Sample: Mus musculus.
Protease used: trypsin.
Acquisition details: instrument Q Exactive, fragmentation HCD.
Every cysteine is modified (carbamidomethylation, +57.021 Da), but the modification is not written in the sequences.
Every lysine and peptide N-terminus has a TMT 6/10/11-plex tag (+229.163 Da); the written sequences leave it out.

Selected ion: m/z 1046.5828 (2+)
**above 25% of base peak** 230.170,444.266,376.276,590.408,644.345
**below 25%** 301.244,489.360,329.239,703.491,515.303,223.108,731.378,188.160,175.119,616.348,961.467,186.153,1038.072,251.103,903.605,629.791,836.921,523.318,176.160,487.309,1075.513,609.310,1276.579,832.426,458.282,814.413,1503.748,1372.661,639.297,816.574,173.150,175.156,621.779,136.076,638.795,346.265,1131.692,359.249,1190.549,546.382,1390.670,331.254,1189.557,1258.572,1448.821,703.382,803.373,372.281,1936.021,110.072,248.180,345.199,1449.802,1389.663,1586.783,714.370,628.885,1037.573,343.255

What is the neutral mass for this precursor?
2091.151 Da [(m/z − 1.00728) × 2].

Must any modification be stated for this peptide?
Yes, modified as follows: deamidation on N2.

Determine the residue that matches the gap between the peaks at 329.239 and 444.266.
The match is asparagine (N) with deamidation: gap 115.027, residue mass 115.027.

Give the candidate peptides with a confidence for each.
{"VN[Deamidated]AESTENNSLLTIK": "very strong, 99%"}

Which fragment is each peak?
ion	m/z
y1 +K	376.28
y2 +I	489.36
y3 +T	590.41
y4 +L	703.49
y5 +L	816.57
y6 +S	903.61
y8 +NN	1131.69
y11 +STE	1448.82
b1 +V	329.24
b2 +N[Deamidated]	444.27
b3 +A	515.30
b4 +E	644.35
b5 +S	731.38
b6 +T	832.43
b7 +E	961.47
b8 +N	1075.51
b9 +N	1189.56
b10 +S	1276.58
b11 +L	1389.66
y1-NH3	359.25
b6-H2O	814.41
b10-H2O	1258.57
b13-NH3	1586.78
a1	301.24
a3	487.31
a4	616.35
a5	703.38
parent-H2O++	1037.57
parent-NH3++	1038.07
tag ion	230.17
b11 isotope	1390.67

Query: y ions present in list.
y1, y2, y3, y4, y5, y6, y8 and y11.

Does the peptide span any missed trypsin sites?
Missed cleavages: none.

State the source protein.
Titin (Ttn, A2ASS6), residues 23983 to 23997.